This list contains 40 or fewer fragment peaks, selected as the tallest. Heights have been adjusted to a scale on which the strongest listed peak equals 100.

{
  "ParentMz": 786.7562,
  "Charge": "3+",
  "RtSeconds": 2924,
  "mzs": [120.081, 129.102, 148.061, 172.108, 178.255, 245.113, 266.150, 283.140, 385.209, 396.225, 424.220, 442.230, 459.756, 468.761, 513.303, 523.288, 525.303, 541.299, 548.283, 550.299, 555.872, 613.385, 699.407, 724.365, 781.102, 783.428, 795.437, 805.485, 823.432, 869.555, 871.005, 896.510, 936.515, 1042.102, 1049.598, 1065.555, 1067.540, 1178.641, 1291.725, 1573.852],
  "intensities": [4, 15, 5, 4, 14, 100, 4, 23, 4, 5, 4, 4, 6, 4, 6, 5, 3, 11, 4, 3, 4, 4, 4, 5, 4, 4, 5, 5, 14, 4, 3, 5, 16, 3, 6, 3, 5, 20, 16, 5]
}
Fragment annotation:
mz,ion
148.061,y_1
245.113,y_2
1067.540,y_11
396.225,b_4
936.515,b_10
1049.598,b_11
1178.641,b_12
1291.725,b_13
1573.852,b_16
283.140,int. PGQ
385.209,int. PSVT
442.230,int. PSVTG
541.299,int. PVATTA
550.299,int. PGQPVA
Best candidate: LPGQPVATTALELPGQPSVTGVPE
Match probability: 0.90
PTMs: none
Formula: C105H172N26O35
Calculated monoisotopic mass: 2357.2478 Da
Matched intensity: 61%
Bond coverage: 8 of 23
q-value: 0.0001
From protein: Protein SON (SON, P18583)
Precursor neutral mass: 2357.247 Da
Order taken from the database: L1-Q4, P5-A10, P14-Q16, P17-V22

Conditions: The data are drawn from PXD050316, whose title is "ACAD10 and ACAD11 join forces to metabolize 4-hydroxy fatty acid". Sample: Homo sapiens. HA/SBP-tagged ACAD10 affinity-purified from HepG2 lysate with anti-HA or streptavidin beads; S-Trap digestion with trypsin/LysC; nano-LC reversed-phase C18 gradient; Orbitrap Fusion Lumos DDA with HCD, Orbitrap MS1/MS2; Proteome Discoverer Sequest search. Conditions of this sample: material: cell lysate affinity pull-down; extract: anti-HA pull-down. Fragmentation was carried out by HCD, with Orbitrap Fusion Lumos as the instrument.